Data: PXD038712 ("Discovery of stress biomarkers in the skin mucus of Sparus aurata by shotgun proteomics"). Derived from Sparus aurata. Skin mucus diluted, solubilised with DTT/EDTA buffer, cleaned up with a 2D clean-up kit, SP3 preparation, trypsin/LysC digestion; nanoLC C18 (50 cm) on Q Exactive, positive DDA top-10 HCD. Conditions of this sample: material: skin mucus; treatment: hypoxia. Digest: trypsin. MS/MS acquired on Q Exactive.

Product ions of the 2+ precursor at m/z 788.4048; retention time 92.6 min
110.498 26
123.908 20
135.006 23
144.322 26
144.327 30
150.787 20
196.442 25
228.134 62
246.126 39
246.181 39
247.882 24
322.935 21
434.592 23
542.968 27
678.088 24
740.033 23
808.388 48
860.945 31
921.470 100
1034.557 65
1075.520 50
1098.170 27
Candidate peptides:
* LNADGALLSQMSEVK | 90%
Mods: none
Chemical formula: C66H114N18O24S
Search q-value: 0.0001
Protein match: Uncharacterized LOC115588455 (LOC115588455, A0A671TVD5)
Protein positions: 312-326
Neutral mass: 1574.795 Da
Matched peaks: 228.134 (b2+) | 246.181 (y2+) | 808.388 (y7+) | 921.470 (y8+) | 1034.557 (y9+)